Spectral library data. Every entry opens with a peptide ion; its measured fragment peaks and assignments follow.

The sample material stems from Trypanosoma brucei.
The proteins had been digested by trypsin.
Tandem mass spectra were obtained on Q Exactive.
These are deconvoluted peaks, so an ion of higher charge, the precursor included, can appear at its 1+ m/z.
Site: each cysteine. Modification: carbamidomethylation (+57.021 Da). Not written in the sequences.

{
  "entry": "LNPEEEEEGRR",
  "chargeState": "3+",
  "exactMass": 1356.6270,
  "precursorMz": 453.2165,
  "masses": [102.055, 104.053, 110.072, 112.076, 112.087, 120.081, 128.107, 129.103, 130.087, 136.076, 147.113, 155.118, 158.101, 159.077, 173.092, 173.129, 175.119, 183.113, 187.072, 199.108, 200.140, 201.124, 203.121, 211.108, 227.103, 228.135, 258.110, 258.142, 276.101, 304.097, 333.189, 390.206, 430.279, 432.258, 443.704, 444.217, 531.326, 547.283, 556.756, 592.267, 602.364, 616.345, 628.374, 629.379, 646.315, 648.332, 661.291, 675.368, 701.358, 703.337, 719.367, 731.405, 758.343, 766.393, 774.430, 804.384, 890.430, 904.414, 1015.449, 1033.453, 1113.484, 1130.508, 1210.493, 1244.552],
  "heights": [33, 74, 78, 38, 26, 24, 36, 92, 41, 79, 41, 21, 36, 142, 22, 90, 190, 100, 153, 47, 30, 55, 144, 63, 33, 70, 42, 26, 98, 58, 46, 21, 27, 85, 33, 27, 51, 82, 24, 31, 175, 24, 22, 30, 44, 147, 34, 131, 65, 230, 130, 66, 83, 24, 69, 129, 34, 161, 61, 150, 59, 999, 37, 62],
  "ion": ["immonium E", "", "", "", "immonium R-NH3", "", "", "", "", "", "", "", "", "", "", "", "y1+", "", "", "", "a2+", "", "", "b2-NH3+", "", "b2+", "", "", "", "", "", "", "", "", "y7-H2O++", "", "", "", "y9-H2O++", "b10++", "", "", "", "", "", "", "", "", "", "", "", "", "y6-NH3+", "", "", "", "", "y7+", "y8-H2O+", "y8+", "y9-NH3+", "y9+", "", "y10+"]
}
Chance of being right: 99%

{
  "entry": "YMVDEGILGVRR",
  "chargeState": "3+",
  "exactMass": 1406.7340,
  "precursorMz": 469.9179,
  "masses": [102.056, 104.054, 110.072, 120.081, 129.103, 130.087, 136.076, 142.123, 143.118, 147.113, 159.092, 169.134, 173.129, 175.119, 185.165, 187.144, 200.140, 201.123, 203.121, 215.139, 217.137, 219.113, 221.129, 233.165, 237.091, 249.160, 251.150, 261.122, 267.117, 288.203, 291.166, 295.112, 375.167, 395.205, 407.207, 452.252, 460.258, 488.252, 518.296, 564.318, 583.368, 586.301, 589.298, 619.286, 636.353, 660.332, 665.363, 683.352, 684.364, 690.360, 693.394, 722.387, 737.393, 742.382, 770.501, 817.420, 824.432, 881.533, 899.544, 916.486, 1014.571, 1113.639, 1244.678, 1509.681],
  "heights": [70, 59, 121, 489, 174, 62, 684, 99, 74, 115, 85, 233, 119, 263, 84, 277, 64, 76, 50, 172, 189, 535, 107, 50, 91, 55, 70, 68, 340, 57, 55, 76, 257, 148, 55, 84, 77, 178, 57, 114, 87, 49, 59, 267, 92, 140, 321, 75, 66, 108, 305, 50, 131, 54, 216, 57, 300, 71, 640, 75, 440, 999, 490, 49],
  "ion": ["immonium E", "immonium M", "", "", "", "", "immonium Y", "", "", "", "", "", "", "y1+", "", "", "", "", "", "", "", "", "", "", "", "", "", "", "a2+", "", "", "b2+", "", "", "", "", "", "", "", "", "y5-NH3+", "", "", "", "", "", "", "", "", "", "", "", "", "", "y7+", "", "", "y8-H2O+", "y8+", "", "y9+", "y10+", "y11+", ""]
}
Chance of being right: 99%

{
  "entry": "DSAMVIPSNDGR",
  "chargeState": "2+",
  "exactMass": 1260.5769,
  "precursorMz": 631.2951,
  "masses": [101.071, 102.056, 104.054, 110.072, 120.081, 129.103, 130.086, 131.082, 136.076, 147.113, 155.081, 158.093, 159.077, 173.129, 175.119, 185.056, 185.165, 187.108, 187.144, 190.053, 197.129, 199.180, 201.124, 203.067, 203.085, 203.122, 215.139, 225.123, 228.098, 231.116, 232.141, 243.134, 256.093, 262.140, 272.173, 274.104, 286.141, 299.137, 323.151, 329.146, 355.161, 387.134, 405.144, 446.262, 486.204, 504.213, 535.286, 566.792, 627.288, 628.266, 645.295, 705.341, 708.337, 758.381, 819.384, 857.449, 862.417, 867.466, 889.402, 906.413, 988.482, 1002.519, 1019.501, 1196.578],
  "heights": [41, 65, 73, 158, 151, 249, 89, 27, 232, 126, 31, 31, 48, 80, 128, 100, 38, 37, 62, 38, 60, 27, 68, 38, 36, 35, 222, 56, 36, 42, 244, 158, 294, 32, 32, 367, 28, 45, 36, 41, 37, 28, 250, 38, 36, 134, 43, 25, 34, 55, 999, 64, 26, 477, 48, 328, 34, 82, 30, 246, 48, 27, 97, 32],
  "ion": ["", "", "immonium M", "", "", "", "", "int SA-CO", "", "", "", "y1-NH3+", "int SA", "", "y1+", "b2-H2O+", "", "", "", "", "", "", "", "b2+", "int AM", "int MV-CO", "", "", "", "int MV", "y2+", "", "b3-H2O+", "", "", "b3+", "", "int PSN", "y6++", "", "", "b4-H2O+", "b4+", "", "b5-H2O+", "b5+", "", "", "y6-H2O+", "y6-NH3+", "y6+", "", "", "y7+", "", "y8+", "", "", "", "", "y9+", "", "", ""]
}
Chance of being right: 99%